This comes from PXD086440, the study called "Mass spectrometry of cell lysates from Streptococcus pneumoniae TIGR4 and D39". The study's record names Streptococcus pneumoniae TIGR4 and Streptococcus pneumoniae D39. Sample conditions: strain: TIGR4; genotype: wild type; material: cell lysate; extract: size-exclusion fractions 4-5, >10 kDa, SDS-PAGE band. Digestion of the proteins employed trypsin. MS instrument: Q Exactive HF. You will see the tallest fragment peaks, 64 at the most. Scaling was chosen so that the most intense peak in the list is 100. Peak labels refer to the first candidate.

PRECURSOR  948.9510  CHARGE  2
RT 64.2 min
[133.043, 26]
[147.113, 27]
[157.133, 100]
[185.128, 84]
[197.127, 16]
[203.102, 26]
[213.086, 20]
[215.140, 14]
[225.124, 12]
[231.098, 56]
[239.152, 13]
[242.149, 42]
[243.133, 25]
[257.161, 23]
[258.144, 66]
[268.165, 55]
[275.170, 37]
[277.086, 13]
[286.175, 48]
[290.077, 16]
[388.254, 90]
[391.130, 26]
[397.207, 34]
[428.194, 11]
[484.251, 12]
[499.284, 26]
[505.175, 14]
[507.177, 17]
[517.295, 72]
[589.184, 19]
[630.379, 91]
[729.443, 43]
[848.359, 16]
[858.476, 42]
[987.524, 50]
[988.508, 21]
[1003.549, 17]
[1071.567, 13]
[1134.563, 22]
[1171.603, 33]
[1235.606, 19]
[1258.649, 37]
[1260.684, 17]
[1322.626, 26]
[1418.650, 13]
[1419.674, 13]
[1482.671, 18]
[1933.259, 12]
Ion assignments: 147.11 -> y1+ +K; 275.17 -> y2+ +Q; 388.25 -> y3+ +L; 517.30 -> y4+ +E; 630.38 -> y5+ +L; 729.44 -> y6+ +V; 858.48 -> y7+ +E; 987.52 -> y8+ +E; 1134.56 -> y9+ +M[Oxidation]; 1235.61 -> y10+ +T; 1322.63 -> y11+ +S; 1482.67 -> y12+ +C[Carbamidomethyl]; 185.13 -> b2+ +AL; 286.18 -> b3+ +T; 257.16 -> y2-H2O+; 258.14 -> y2-NH3+; 499.28 -> y4-H2O+; 1258.65 -> y11-CH4SO+; 848.36 -> y14-NH3++; 268.17 -> b3-H2O+; 397.21 -> b4-H2O+; 157.13 -> a2+; 203.10 -> internal TE-CO; 213.09 -> internal TE-H2O; 225.12 -> internal LE-H2O; 231.10 -> internal TE; 242.15 -> internal LQ; 243.13 -> internal LE; 290.08 -> internal EC[Carbamidomethyl]; 133.04 -> imm C(cam)
Interpretation: ALTEC[Carbamidomethyl]STM[Oxidation]EEVLELQK
Assignment confidence: confident
Modified residues: carbamidomethylation on C5 and oxidation on M8 | Molecular formula: C78H133N19O31S2 | Precursor error: +1.0 ppm | Backbone bonds with an ion: 14 of 15 | Neutral mass: 1895.887 Da | Order not fixed by the main ion series: A1-L2